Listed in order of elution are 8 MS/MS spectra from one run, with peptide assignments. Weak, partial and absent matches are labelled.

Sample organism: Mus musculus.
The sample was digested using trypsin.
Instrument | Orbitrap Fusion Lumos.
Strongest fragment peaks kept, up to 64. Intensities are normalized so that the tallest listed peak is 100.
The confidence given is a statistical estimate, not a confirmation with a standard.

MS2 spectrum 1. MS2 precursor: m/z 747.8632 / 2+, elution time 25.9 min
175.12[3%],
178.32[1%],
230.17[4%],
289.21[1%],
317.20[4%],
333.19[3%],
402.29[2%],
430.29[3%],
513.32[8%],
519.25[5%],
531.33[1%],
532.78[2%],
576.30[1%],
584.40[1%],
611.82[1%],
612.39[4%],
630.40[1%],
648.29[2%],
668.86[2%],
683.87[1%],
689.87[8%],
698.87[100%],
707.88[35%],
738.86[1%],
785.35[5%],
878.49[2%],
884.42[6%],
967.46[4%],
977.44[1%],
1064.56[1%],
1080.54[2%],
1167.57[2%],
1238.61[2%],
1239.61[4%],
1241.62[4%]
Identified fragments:
175.12: y1
230.17: whole tag
289.21: a1
317.20: b1
333.19: y3
402.29: a2
430.29: b2
513.32: b3-H3PO4
519.25: y5
532.78: b8-H3PO4(2+)
576.30: b9-H3PO4(2+)
611.82: b10-H3PO4(2+)
612.39: b4-H3PO4
648.29: y6
698.87: parent-H3PO4(2+)
738.86: parent-H2O(2+)
785.35: y7
878.49: b6-H3PO4
884.42: y8
967.46: y9-H3PO4
1064.56: b8-H3PO4
1080.54: y10-H3PO4
Putative peptide: (tmt)-SIT(ph)VHEGESAR
Estimated probability: 0.99
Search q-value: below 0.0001 | Source protein: Titin (Ttn, A2ASS6) | Taxon: Mus musculus

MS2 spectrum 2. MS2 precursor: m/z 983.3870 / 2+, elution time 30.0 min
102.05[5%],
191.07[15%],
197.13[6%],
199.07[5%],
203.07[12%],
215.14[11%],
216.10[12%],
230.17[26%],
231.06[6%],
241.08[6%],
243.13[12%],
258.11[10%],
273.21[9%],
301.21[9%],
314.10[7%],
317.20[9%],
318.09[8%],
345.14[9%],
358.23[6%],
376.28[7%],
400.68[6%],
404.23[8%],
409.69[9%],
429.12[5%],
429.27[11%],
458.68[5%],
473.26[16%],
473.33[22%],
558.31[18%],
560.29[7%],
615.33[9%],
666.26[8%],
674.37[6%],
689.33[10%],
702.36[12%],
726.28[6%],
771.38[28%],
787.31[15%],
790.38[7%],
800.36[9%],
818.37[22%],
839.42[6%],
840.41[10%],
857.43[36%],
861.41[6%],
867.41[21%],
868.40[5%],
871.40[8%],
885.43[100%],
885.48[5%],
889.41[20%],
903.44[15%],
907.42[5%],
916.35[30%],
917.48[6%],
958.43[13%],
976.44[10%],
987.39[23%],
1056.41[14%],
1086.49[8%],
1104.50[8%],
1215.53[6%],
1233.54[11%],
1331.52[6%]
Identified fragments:
102.05: E immonium
191.07: y2
230.17: whole tag
317.20: b1
318.09: internal SDD
345.14: internal SQE
404.23: b2
473.26: b3-H3PO4
560.29: b4-H3PO4
689.33: b5-H3PO4
787.31: b5
818.37: b6-H3PO4
889.41: b7-H3PO4
916.35: b6
976.44: b8-H3PO4
987.39: b7
1056.41: b8-H2O
1104.50: b9-H3PO4
1233.54: b10-H3PO4
1331.52: b10
Putative peptide: (tmt)-SSS(ph)SEEASQELESDDG
Estimated probability: 0.75
Other candidates: (tmt)-SSSS(ph)EEASQELESDDG 0.20
Source protein: PTB-containing, cubilin and LRP1-interacting protein (Pid1, Q3UBG2) | Taxon: Mus musculus

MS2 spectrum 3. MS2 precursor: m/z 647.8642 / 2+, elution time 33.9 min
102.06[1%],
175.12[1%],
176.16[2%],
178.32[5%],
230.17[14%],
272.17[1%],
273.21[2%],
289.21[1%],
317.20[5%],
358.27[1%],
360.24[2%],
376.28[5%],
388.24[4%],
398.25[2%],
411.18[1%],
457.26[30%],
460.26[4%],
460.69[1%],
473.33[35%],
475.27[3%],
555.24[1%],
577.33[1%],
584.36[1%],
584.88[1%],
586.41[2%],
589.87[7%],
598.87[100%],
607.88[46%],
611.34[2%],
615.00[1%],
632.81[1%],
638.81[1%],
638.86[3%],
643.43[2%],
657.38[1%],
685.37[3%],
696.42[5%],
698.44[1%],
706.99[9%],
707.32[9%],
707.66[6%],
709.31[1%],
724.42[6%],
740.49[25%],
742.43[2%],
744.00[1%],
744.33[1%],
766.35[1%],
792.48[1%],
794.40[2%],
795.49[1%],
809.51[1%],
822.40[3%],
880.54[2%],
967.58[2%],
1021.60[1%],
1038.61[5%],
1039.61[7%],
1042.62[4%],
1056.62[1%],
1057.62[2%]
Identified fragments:
230.17: whole tag
289.21: a1
317.20: b1
358.27: y1-H2O
360.24: a2
376.28: y1
388.24: b2
457.26: b3-H3PO4
473.33: y2
555.24: b3
586.41: y3
598.87: parent-H3PO4(2+)
611.34: b5-H3PO4
638.86: parent-H2O(2+)
643.43: y4
709.31: b5
724.42: b6-H3PO4
740.49: y5
794.40: a6
809.51: y6-H3PO4
822.40: b6
880.54: y7-H3PO4
Putative peptide: (tmt)-SAS(ph)PGLPK(tmt)
Estimated probability: 0.99
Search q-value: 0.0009

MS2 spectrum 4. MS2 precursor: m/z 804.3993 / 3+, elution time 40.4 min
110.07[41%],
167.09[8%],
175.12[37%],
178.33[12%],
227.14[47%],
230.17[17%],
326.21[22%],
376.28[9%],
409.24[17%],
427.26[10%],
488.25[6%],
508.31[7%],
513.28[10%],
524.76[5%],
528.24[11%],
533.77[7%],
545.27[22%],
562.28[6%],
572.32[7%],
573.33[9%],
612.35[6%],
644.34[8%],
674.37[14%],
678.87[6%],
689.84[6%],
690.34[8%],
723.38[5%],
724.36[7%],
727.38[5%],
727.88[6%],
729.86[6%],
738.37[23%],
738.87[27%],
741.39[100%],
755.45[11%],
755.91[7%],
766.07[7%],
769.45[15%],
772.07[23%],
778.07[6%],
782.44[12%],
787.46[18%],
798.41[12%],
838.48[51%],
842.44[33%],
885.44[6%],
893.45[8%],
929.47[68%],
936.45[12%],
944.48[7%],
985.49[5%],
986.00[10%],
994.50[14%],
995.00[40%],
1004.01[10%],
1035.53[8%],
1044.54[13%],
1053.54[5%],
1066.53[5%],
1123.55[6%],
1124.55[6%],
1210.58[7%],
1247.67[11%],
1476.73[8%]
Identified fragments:
110.07: H immonium
175.12: y1
227.14: b2
326.21: b3
409.24: b4-H2O
427.26: b4
488.25: y4
508.31: b5-H2O
524.76: y10-H2O(2+)
528.24: y5-NH3
533.77: y10(2+)
545.27: y5
562.28: y11(2+)
644.34: y6
689.84: y14(2+)
690.34: y14(2+)+i
723.38: y7-H2O
724.36: y7-NH3
738.37: y15(2+)
738.87: y15(2+)+i
741.39: y7
769.45: b7
838.48: b8-H3PO4
842.44: y8
929.47: y9
936.45: b8
994.50: y20-H3PO4(2+)
1066.53: y10
1123.55: y11
1124.55: y11+i
1210.58: y12
1247.67: b13-H3PO4
Putative peptide: (ac)-ALVTVSRS(ph)PPASGHSTPVGPTDR
Estimated probability: 0.95
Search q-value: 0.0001 | Source protein: protein-serine/threonine phosphatase (Ssh3, A0A498WGL8) | Taxon: Mus musculus

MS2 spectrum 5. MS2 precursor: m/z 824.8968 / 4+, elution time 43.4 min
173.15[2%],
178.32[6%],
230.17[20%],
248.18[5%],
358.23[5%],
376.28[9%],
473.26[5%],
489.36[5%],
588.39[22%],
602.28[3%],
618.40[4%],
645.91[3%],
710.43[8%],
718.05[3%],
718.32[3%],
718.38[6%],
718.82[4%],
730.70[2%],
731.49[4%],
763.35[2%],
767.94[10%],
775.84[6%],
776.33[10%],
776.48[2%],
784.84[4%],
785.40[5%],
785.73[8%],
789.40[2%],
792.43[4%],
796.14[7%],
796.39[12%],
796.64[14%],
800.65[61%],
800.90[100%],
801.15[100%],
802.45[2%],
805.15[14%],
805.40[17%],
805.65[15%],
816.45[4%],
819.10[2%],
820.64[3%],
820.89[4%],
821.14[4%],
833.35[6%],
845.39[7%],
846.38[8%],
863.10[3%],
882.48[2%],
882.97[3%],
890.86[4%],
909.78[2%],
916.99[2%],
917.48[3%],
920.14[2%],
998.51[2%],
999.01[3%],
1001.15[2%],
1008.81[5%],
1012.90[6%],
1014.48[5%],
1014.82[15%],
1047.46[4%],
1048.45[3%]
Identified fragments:
230.17: whole tag
358.23: b1
376.28: y1
489.36: y2
588.39: y6(2+)
602.28: b9(2+)
618.40: y3
645.91: y7(2+)
710.43: y8(2+)
718.32: b11-H3PO4(2+)
718.82: b11-H3PO4(2+)+i
731.49: y4
767.94: y9(2+)
775.84: b12-H3PO4(2+)
776.33: b12-H3PO4(2+)+i
816.45: y10-NH3(2+)
820.64: parent-NH3(4+)
820.89: parent-NH3(4+)+i
821.14: parent-NH3(4+)+2i
845.39: b6
882.48: y11(2+)
882.97: y11(2+)+i
916.99: y12-H3PO4(2+)
917.48: y12-H3PO4(2+)+i
998.51: y13-H3PO4(2+)
999.01: y13-H3PO4(2+)+i
1047.46: b8
Putative peptide: (tmt)-QNGSNDSDRYS(ph)DNDEDSK(tmt)IELK(tmt)
Estimated probability: 0.95
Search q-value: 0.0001 | Source protein: Lamina-associated polypeptide 2, isoforms beta/delta/epsilon/gamma (Tmpo, Q61029) | Taxon: Mus musculus

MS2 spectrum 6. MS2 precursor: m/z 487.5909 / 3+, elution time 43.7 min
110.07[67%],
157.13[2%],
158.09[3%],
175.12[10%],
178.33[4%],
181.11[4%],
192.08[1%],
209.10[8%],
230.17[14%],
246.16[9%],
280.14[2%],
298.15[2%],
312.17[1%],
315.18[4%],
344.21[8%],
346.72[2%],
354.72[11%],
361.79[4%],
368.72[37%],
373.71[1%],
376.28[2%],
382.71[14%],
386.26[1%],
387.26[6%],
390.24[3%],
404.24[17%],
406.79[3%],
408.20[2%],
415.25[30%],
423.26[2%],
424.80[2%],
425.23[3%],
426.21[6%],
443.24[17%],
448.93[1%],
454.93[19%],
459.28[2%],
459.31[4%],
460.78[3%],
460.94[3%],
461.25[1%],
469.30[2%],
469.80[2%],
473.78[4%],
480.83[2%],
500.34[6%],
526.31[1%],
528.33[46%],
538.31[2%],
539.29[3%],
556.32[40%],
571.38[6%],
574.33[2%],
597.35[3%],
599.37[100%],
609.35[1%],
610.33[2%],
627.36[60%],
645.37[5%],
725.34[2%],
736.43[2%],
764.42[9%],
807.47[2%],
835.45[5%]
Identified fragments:
110.07: H immonium
158.09: y1-NH3
175.12: y1
181.11: internal AH-CO
209.10: internal AH
230.17: whole tag
246.16: y2
280.14: internal AHA
315.18: y3-H3PO4
344.21: b1
368.72: b5(2+)
382.71: y7-H3PO4(2+)
387.26: a2
404.24: b6(2+)
415.25: b2
443.24: y4-H3PO4
454.93: parent-H3PO4(3+)
460.78: b7(2+)
500.34: a3
528.33: b3
556.32: y5-H3PO4
571.38: a4
599.37: b4
627.36: y6-H3PO4
725.34: y6
736.43: b5
764.42: y7-H3PO4
807.47: b6
835.45: y8-H3PO4
Putative peptide: (tmt)-NALAHALQS(ph)AR
Estimated probability: 0.99
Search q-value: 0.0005

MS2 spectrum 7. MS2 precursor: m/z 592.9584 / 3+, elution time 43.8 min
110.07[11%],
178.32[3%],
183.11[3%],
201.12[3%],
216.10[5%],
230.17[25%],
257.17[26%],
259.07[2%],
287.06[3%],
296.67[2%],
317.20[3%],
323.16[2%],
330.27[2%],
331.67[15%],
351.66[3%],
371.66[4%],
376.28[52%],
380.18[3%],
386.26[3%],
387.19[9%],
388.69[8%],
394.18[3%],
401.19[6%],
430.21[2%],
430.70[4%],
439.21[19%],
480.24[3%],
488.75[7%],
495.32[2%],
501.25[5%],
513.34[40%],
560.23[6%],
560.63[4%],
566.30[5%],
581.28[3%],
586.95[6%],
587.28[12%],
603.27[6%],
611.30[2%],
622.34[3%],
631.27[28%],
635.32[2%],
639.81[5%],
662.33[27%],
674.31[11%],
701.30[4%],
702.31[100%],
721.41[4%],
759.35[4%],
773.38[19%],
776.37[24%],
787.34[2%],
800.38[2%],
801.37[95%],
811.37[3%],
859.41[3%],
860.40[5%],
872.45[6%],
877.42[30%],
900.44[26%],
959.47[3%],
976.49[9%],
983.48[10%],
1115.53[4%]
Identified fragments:
110.07: H immonium
183.11: internal VT-H2O
201.12: internal VT
216.10: internal TN
230.17: whole tag
257.17: y2(2+)
259.07: internal C(mmts)H-CO
287.06: internal C(mmts)H
317.20: b1
323.16: y3-NH3(2+)
331.67: y3(2+)
376.28: y1
380.18: y4-NH3(2+)
388.69: y4(2+)
430.21: y5-H2O(2+)
430.70: y5-NH3(2+)
439.21: y5(2+)
480.24: y6-NH3(2+)
488.75: y6(2+)
495.32: y2-H2O
513.34: y2
560.23: b2
586.95: parent-H2O(3+)
587.28: parent-NH3(3+)
603.27: a3
631.27: b3
662.33: y3
674.31: a4
701.30: b10(2+)
702.31: b4
759.35: y4-NH3
773.38: a5
776.37: y4
801.37: b5
859.41: y5-H2O
860.40: y5-NH3
872.45: a6
877.42: y5
900.44: b6
959.47: y6-NH3
976.49: y6
983.48: b7-H2O
1115.53: b8
Putative peptide: (tmt)-SY(ph)AAVVTNC(mmts)HK(tmt)
Estimated probability: 0.99
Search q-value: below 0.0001

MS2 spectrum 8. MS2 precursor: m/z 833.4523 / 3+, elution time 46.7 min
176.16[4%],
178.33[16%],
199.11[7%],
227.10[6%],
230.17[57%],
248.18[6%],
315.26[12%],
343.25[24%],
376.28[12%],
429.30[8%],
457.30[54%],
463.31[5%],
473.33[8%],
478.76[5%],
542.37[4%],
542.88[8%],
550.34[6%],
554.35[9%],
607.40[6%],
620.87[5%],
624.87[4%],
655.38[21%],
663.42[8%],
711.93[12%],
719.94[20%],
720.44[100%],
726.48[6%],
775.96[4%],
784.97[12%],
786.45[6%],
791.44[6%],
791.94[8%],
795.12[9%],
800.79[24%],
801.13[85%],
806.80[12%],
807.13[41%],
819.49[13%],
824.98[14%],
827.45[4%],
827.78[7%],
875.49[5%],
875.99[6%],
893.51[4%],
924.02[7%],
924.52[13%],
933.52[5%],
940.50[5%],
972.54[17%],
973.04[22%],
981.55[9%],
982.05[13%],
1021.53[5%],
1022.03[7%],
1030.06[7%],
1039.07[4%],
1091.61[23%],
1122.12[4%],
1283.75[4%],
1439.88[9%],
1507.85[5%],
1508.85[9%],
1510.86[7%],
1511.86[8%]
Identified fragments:
230.17: whole tag
315.26: a1
343.25: b1
376.28: y1
429.30: a2
457.30: b2
463.31: y2
550.34: y3
554.35: b3
620.87: b10(2+)
655.38: b11-H3PO4(2+)
663.42: y4
791.44: y13-H3PO4(2+)
791.94: y13-H3PO4(2+)+i
800.79: parent-H3PO4(3+)
819.49: b6
827.45: parent-H2O(3+)
827.78: parent-NH3(3+)
893.51: y6
924.02: y16-H3PO4(2+)
924.52: y16-H3PO4(2+)+i
972.54: y17-H3PO4(2+)
973.04: y17-H3PO4(2+)+i
1021.53: y17(2+)
1022.03: y17(2+)+i
1091.61: y8
1507.85: b13-H3PO4
1508.85: b13-H3PO4+i
Putative peptide: (tmt)-LNPPPAPPARS(ph)PTTELSSK(tmt)
Estimated probability: 0.99
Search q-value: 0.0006 | Source protein: WAS/WASL-interacting protein family member 3 (Wipf3, P0C7L0) | Taxon: Mus musculus